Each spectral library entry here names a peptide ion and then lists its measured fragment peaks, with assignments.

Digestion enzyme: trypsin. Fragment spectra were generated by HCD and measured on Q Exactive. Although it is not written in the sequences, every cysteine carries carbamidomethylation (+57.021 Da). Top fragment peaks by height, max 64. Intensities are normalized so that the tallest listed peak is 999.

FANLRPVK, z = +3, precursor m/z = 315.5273
70.066[94] imm(P)
72.081[40] imm(V)
84.081[100] imm(K-NH3)
86.097[125] imm(L/I)
87.056[18] imm(N)
88.040[14]
96.819[15]
103.055[22]
120.081[999] imm(F)
129.102[120] y1-H2O
130.086[101] y1-NH3
141.066[25]
143.118[19]
147.113[122] y1
158.092[24] int(AN-CO)
169.061[23]
169.134[28] int(PV-CO)
175.119[32]
186.087[61] int(AN)
191.118[77] a2
197.128[16] int(PV)
199.071[11]
199.180[19]
200.139[20]
201.123[14]
218.150[12]
219.113[25] b2
228.137[12]
288.202[27]
306.713[17] y5++
311.704[34]
343.233[28] y3
355.222[28] y6-NH3++
363.734[103] y6++
369.217[28]
384.235[16] int(NLR)
390.738[22] y7-NH3++
399.253[214] y7++
402.272[15]
403.228[12]
432.220[14]
455.270[24] int(ANLR)
499.334[46] y4
531.285[20]
552.360[12]
580.357[24]
612.418[52] y5
623.400[42]
634.372[13]
651.392[47]
726.469[20]
737.424[24]
Confidence: 0.99